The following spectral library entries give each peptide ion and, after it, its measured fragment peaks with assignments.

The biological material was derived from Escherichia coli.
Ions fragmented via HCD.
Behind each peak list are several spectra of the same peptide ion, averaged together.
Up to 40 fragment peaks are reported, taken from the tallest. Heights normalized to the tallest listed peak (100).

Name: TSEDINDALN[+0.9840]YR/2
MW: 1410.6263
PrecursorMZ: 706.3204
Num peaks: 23
102.055 25 E immonium
136.075 8 Y immonium
161.092 25 a2
171.076 14 b2-H2O
175.118 15 y1
189.086 32 b2
199.071 6 SE-H2O internal
201.122 5
217.081 16 SE internal
245.076 8 ED internal
300.118 11 b3-H2O
332.108 12 SED internal
338.181 100 y2
415.143 6 b4-H2O
433.154 19 b4
453.208 16 y3
566.289 9 y4
637.329 15 y5
752.352 13 y6
866.398 41 y7
979.474 14 y8
1094.502 21 y9
1223.556 6 y10
Assignment confidence: 99%

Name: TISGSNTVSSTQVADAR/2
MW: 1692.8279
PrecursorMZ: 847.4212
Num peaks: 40
101.072 3 Q immonium
103.827 4
175.119 9 y1
187.144 70 a2
215.139 21 b2
215.431 10
216.098 3 NT internal
232.093 4 SGS internal
246.156 57 y2
302.171 5 b3
303.131 3 SNT internal
315.130 3
328.126 4
342.141 3
346.137 5 SGSN internal
361.183 8 y3
411.163 3
429.173 9
432.221 13 y4
447.184 7
483.222 3
528.241 7
531.289 9 y5
542.258 3 b6-H2O
625.295 5
626.286 3
643.305 4 b7-H2O
659.349 8 y6
760.396 11
916.449 4
934.460 100
1033.529 35 y10
1134.577 20 y11
1231.601 3 y12-NH3
1248.620 14 y12
1335.653 7 y13
1392.671 9 y14
1461.704 3 y15-H2O
1462.689 5 y15-NH3
1479.705 23 y15
Assignment confidence: 99%

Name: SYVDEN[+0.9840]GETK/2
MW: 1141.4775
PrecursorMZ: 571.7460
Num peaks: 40
110.072 13
129.102 8 y1-H2O
130.086 3 y1-NH3
136.076 11 Y immonium
147.113 6 y1
175.119 8
178.086 4
210.025 3
215.102 3 VD internal
216.098 2
218.150 3
223.107 100 a2
235.144 3
242.150 6
248.160 9 y2
251.102 32 b2
304.161 4
331.234 3
345.224 5
350.167 5 b3
355.234 3
434.223 10 y4
504.241 3
549.250 7 y5
554.293 4
562.261 3
565.265 3
633.282 3
660.283 3 y6-H2O
678.293 12 y6
699.320 4
703.373 3
770.340 4
775.311 3 y7-H2O
793.320 39 y7
813.403 2
874.377 3 y8-H2O
892.388 46 y8
899.399 2
941.465 2
Assignment confidence: 99%

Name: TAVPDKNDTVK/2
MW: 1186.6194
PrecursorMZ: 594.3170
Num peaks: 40
101.072 3
101.829 4
102.055 2
110.072 4
112.051 5
129.102 13 y1-H2O
130.087 7 y1-NH3
136.062 5
136.076 3
145.097 25 a2
147.113 16 y1
152.057 6
173.092 100 b2
173.129 3
175.120 3
209.104 3
213.087 3 PD internal
227.139 9
246.182 3 y2
254.150 3 b3-H2O
272.160 10 b3
341.182 5 PDK internal
347.229 5 y3
355.070 4
356.070 5
449.736 3 y8-H2O 2+
458.740 53 y8 2+
462.257 2 y4
508.275 9 y9 2+
570.252 7 PDKND internal
576.297 7 y5
671.299 6 PDKNDT internal
704.392 13 y6
752.354 5
771.367 3
819.425 10 y7
898.461 6 y8-H2O
899.452 3 y8-NH3
916.473 85 y8
1015.541 4 y9
Assignment confidence: 99%